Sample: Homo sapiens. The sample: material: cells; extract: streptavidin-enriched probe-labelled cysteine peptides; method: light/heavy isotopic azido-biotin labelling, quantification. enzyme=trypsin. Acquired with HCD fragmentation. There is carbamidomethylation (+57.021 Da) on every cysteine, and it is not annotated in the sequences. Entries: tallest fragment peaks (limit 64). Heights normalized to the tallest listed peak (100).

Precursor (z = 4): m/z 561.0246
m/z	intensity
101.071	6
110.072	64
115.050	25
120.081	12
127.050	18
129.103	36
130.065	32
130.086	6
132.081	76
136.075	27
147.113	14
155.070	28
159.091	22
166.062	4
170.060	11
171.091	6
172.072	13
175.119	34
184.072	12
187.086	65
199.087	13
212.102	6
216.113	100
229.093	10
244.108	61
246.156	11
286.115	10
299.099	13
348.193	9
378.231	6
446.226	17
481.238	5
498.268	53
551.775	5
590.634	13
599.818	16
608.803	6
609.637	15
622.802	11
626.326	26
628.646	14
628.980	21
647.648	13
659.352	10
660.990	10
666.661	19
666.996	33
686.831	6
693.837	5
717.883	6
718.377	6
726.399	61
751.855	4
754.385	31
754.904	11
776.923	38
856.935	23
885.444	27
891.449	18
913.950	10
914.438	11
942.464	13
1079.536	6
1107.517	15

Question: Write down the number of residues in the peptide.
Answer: It contains 21 residues.

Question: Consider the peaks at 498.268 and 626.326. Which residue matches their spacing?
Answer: The distance between the peaks is 128.058, which fits the residue mass of glutamine (Q), 128.059.

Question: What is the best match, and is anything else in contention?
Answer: GWGGGGGCTPRPPIHQQPPER (prob. 99%)

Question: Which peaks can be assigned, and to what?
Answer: y1 at 175.12; y4 at 498.27; y5 at 626.33; y6 at 754.39; y7 at 891.45; y7 2+ at 446.23; y10 2+ at 599.82; y12 2+ at 726.40; y13 2+ at 776.92; y14 2+ at 856.94; y15 2+ at 885.44; y15 3+ at 590.63; y16 2+ at 913.95; y16 3+ at 609.64; y17 2+ at 942.46; y17 3+ at 628.65; y18 3+ at 647.65; y19 3+ at 666.66; b2 at 244.11; y4-NH3 at 481.24; y12-NH3 2+ at 717.88; a2 at 216.11; internal-GG at 115.05; internal-GGG at 172.07; internal-GGGG at 229.09; imm Q at 101.07; imm H at 110.07; imm W at 159.09; y17 3+ isotope at 628.98; y19 3+ isotope at 667.00

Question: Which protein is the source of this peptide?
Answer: Major facilitator superfamily domain-containing protein 10 (MFSD10, Q14728), residues 2 to 22.

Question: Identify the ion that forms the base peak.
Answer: You are looking at a2 at m/z 216.113, which corresponds to the first 2 residues (GW), charge 1+, minus CO.

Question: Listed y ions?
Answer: y1, y4, y5, y6, y7, y10, y12, y13, y14, y15, y16, y17, y18 and y19.